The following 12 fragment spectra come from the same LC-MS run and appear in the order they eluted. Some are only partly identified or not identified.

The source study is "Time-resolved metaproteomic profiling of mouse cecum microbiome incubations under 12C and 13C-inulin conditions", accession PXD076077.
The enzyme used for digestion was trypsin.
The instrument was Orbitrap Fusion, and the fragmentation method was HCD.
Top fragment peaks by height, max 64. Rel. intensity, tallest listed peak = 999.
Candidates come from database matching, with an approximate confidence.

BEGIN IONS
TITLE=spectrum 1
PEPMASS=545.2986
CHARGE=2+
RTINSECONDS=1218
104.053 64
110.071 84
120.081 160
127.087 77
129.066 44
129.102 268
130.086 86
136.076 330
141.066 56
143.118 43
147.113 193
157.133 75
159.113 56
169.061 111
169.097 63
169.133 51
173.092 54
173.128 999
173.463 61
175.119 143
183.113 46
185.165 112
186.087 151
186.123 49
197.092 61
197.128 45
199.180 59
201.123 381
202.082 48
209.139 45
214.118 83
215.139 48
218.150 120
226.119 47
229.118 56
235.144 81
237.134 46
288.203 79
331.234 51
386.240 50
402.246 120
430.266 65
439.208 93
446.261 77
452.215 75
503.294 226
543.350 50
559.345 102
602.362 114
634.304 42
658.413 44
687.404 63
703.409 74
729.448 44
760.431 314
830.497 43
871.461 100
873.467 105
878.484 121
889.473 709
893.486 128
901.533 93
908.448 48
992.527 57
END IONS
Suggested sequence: VNGEQLDLAK at M+3 (confidence 99%)
Ions assigned:
* 147.113 = y1
* 218.150 = y2
* 331.234 = y3
* 446.261 = y4
* 559.345 = y5
* 687.404 = y6
* 873.467 = y8
* 214.118 = b2
* 129.102 = y1-H2O
* 130.086 = y1-NH3
* 201.123 = y2-NH3
* 197.092 = b2-NH3
* 186.123 = a2
Likely co-fragmented peptide: TVEGTVTGAVR, charge 2, m/z 545.30; its peaks: y1 175.119, y4 402.246, y5 503.294, y6 602.362, y7 703.409, y8 760.431, y9 889.473

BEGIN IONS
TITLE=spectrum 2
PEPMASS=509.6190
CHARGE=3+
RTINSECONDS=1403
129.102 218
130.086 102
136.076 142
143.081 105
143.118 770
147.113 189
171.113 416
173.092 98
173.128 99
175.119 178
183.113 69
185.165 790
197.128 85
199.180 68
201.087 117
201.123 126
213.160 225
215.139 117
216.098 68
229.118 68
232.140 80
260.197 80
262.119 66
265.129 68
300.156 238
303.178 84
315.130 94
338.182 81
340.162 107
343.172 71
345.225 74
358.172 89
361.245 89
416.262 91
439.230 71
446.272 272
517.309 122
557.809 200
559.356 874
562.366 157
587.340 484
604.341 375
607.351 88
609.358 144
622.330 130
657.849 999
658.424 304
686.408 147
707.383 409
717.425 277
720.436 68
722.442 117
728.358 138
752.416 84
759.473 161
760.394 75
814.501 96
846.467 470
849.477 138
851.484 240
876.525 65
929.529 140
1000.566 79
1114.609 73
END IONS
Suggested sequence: IVAENADKVPE[Methyl]SLK (confidence 65%)
Ions assigned:
* 147.113 = y1
* 260.197 = y2
* 587.340 = y5
* 686.408 = y6
* 814.501 = y7
* 929.529 = y8
* 1000.566 = y9
* 1114.609 = y10
* 557.809 = y10++
* 622.330 = y11++
* 657.849 = y12++
* 707.383 = y13++
* 213.160 = b2
* 129.102 = y1-H2O
* 130.086 = y1-NH3
* 185.165 = a2
* 300.156 = int VAE
* 315.130 = int AEN

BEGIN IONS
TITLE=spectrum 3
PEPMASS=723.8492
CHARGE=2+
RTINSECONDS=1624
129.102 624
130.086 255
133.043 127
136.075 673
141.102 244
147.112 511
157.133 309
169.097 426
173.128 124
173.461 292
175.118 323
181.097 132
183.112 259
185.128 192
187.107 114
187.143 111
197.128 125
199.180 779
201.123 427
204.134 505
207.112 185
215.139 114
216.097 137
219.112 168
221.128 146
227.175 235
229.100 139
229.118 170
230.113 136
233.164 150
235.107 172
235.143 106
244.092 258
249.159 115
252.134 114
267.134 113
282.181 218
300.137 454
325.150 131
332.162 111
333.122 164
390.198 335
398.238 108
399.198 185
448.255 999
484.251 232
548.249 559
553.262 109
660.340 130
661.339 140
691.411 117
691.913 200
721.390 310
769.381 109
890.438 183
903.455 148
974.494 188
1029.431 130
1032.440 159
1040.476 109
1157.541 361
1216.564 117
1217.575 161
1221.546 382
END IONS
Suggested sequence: EVNEAYEVLHDK at M+1 (confidence 60%)
Ions assigned:
* 147.112 = y1
* 399.198 = y3
* 903.455 = y7
* 974.494 = y8
* 1217.575 = y10
* 229.118 = b2
* 129.102 = y1-H2O
* 130.086 = y1-NH3
* 325.150 = b3-H2O
* 201.123 = a2
* 136.075 = Imm-Y

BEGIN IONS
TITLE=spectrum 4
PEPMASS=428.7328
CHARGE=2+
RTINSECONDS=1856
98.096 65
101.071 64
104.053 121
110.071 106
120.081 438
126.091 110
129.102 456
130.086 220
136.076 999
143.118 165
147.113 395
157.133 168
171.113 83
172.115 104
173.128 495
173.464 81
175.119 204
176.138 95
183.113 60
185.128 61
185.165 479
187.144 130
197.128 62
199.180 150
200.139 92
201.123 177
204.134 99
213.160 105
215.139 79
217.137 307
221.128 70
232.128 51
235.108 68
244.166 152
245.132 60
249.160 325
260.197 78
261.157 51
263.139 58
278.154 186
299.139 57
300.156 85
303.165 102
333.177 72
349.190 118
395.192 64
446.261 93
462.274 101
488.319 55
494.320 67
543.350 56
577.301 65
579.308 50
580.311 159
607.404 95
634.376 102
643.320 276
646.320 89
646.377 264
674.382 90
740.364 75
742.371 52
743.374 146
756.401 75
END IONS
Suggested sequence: LYDMALK at M+3 (confidence 85%)
Ions assigned:
* 147.113 = y1
* 260.197 = y2
* 462.274 = y4
* 577.301 = y5
* 740.364 = y6
* 129.102 = y1-H2O
* 130.086 = y1-NH3
* 249.160 = a2
* 104.053 = Imm-M
* 136.076 = Imm-Y

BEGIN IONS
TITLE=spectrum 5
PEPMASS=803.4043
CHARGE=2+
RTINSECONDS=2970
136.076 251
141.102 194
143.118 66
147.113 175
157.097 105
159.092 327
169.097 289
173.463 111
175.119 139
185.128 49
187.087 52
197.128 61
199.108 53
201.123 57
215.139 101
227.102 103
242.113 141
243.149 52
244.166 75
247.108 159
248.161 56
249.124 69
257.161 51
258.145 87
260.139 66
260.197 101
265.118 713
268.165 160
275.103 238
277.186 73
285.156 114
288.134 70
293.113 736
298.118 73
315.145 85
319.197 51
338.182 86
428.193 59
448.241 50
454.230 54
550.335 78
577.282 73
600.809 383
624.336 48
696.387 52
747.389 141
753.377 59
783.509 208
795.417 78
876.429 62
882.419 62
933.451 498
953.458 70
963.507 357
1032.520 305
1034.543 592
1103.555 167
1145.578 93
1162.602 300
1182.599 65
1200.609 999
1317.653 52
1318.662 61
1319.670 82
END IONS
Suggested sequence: not identified

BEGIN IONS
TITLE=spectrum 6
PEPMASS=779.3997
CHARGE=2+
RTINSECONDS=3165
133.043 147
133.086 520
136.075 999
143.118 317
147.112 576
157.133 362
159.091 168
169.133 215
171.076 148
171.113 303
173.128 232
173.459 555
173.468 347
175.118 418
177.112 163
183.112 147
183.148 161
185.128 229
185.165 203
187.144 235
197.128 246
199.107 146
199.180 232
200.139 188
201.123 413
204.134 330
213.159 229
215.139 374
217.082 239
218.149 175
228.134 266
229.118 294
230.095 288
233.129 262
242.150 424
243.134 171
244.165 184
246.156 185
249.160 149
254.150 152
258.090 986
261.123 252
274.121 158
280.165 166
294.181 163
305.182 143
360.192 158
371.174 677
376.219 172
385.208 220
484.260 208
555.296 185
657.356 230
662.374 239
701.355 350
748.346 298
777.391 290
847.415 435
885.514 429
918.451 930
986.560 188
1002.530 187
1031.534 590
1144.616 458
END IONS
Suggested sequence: unassigned

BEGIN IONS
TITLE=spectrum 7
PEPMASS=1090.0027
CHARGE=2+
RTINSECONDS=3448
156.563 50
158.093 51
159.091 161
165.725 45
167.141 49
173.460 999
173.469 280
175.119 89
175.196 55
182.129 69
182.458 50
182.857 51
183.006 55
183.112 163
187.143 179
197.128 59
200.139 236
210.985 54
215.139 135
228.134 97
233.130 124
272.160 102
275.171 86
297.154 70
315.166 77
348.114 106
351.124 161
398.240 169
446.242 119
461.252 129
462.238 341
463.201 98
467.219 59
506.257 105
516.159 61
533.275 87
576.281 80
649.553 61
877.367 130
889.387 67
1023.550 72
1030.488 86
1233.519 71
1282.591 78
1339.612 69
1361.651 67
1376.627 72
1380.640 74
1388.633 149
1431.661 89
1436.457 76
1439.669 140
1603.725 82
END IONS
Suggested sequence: TIGFGAEN[Deamidated]GLNQVDADDWQK (confidence 85%)
Ions assigned:
* 275.171 = y2
* 461.252 = y3
* 576.281 = y4
* 877.367 = y7
* 1388.633 = y12
* 215.139 = b2
* 272.160 = b3
* 1603.725 = b16
* 197.128 = b2-H2O
* 187.143 = a2
* 159.091 = Imm-W

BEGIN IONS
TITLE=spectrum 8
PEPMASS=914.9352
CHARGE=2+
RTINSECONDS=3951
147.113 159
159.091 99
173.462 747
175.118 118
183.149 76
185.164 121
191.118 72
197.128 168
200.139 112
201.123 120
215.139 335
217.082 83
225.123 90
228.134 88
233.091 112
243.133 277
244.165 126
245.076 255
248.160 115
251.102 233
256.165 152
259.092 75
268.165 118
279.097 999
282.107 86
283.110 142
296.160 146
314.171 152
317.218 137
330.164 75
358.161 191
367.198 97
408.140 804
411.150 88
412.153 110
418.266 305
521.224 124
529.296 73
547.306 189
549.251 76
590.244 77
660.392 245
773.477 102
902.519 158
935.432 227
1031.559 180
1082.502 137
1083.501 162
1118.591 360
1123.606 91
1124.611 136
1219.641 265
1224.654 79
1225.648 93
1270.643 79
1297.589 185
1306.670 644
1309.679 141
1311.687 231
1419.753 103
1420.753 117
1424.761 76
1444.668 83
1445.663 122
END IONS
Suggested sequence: ELAAFSQFGSELDADTK (confidence 99%)
Ions assigned:
* 147.113 = y1
* 248.160 = y2
* 549.251 = y5
* 935.432 = y9
* 1082.502 = y10
* 1297.589 = y12
* 1444.668 = y13
* 243.133 = b2
* 314.171 = b3
* 225.123 = b2-H2O
* 296.160 = b3-H2O
* 367.198 = b4-H2O
* 215.139 = a2
* 1083.501 = y10 isotope
* 1445.663 = y13 isotope

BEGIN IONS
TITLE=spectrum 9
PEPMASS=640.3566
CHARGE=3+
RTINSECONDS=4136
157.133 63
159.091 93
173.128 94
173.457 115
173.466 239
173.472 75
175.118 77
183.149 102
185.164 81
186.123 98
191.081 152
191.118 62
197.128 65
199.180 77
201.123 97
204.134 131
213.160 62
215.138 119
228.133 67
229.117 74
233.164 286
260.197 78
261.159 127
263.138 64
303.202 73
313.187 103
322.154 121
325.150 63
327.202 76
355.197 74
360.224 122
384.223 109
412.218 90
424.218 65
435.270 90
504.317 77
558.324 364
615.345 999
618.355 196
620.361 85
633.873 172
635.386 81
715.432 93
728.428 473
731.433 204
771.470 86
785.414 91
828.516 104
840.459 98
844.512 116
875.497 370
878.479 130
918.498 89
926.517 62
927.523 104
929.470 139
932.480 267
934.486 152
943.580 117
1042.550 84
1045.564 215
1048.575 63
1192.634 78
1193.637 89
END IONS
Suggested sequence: DPSKPIGSFLFLGPTGVGK at M+2 (confidence 99%)
Ions assigned:
* 204.134 = y2
* 303.202 = y3
* 360.224 = y4
* 558.324 = y6
* 615.345 = y7
* 728.428 = y8
* 875.497 = y9
* 263.138 = b5++
* 929.470 = b9
* 1042.550 = b10
* 186.123 = y2-H2O
* 313.187 = int PSK
* 355.197 = int PIGS
* 412.218 = int PTGVG

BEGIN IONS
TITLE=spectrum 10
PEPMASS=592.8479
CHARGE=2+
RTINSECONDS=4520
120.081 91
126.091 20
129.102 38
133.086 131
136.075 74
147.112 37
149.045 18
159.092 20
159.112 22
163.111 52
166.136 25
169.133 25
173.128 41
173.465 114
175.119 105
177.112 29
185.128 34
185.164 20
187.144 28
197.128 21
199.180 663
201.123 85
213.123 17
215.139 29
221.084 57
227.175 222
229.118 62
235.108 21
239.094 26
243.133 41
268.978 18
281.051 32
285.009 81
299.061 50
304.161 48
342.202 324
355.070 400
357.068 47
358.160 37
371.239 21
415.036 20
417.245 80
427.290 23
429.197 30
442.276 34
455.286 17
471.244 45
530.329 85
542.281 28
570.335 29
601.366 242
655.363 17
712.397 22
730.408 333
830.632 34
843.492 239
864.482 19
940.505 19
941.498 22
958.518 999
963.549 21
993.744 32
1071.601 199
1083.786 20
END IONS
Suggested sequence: no reliable match

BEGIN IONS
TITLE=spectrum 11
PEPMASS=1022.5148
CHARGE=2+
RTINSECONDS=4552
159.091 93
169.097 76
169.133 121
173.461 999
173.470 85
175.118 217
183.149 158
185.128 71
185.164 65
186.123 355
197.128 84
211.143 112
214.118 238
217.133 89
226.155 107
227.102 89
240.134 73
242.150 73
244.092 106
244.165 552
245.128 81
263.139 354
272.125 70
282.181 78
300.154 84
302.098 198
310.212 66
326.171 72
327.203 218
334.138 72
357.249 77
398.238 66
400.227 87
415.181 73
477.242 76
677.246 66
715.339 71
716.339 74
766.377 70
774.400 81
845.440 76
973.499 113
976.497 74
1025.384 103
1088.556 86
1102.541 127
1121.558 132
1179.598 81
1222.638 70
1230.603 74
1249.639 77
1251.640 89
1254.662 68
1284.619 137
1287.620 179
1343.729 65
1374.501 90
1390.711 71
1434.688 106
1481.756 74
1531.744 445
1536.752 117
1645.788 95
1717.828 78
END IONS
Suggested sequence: NVLANPFGQEQAWNWIR at M+1 (confidence 99%)
Ions assigned:
* 175.118 = y1
* 774.400 = y5
* 845.440 = y6
* 973.499 = y7
* 1102.541 = y8
* 1230.603 = y9
* 1287.620 = y10
* 1434.688 = y11
* 1531.744 = y12
* 766.377 = y12++
* 1645.788 = y13
* 214.118 = b2
* 327.203 = b3
* 398.238 = b4
* 186.123 = a2
* 159.091 = Imm-W

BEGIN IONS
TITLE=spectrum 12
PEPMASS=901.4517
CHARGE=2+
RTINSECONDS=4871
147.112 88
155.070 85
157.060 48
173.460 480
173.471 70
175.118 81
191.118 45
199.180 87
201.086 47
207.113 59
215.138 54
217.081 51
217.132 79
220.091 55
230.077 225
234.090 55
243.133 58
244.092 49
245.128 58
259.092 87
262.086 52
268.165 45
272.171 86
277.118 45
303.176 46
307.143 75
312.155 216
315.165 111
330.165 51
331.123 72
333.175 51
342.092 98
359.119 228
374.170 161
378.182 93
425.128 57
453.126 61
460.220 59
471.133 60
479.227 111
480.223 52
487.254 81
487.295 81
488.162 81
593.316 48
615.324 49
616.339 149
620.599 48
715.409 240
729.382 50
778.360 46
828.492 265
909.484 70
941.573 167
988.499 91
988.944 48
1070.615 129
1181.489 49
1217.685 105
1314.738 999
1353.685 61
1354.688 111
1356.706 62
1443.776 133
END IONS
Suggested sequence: NN[Deamidated]EEPFEILVEAIQR (confidence 75%) / N[Deamidated]NEEPFEILVEAIQR (confidence 25%)
Positional isomers that this scan does not fully resolve.
Ions assigned (top candidate):
* 175.118 = y1
* 303.176 = y2
* 487.295 = y4
* 616.339 = y5
* 715.409 = y6
* 828.492 = y7
* 941.573 = y8
* 1070.615 = y9
* 1217.685 = y10
* 1314.738 = y11
* 1443.776 = y12
* 230.077 = b2
* 359.119 = b3
* 488.162 = b4
* 342.092 = b3-NH3
* 471.133 = b4-NH3
* 331.123 = a3
* 201.086 = int EA
* 215.138 = int EI-CO
* 217.132 = int PF-CO
* 243.133 = int EI
* 245.128 = int PF
* 259.092 = int EE
* 277.118 = int FE
* 374.170 = int EPF
* 487.254 = int PFEI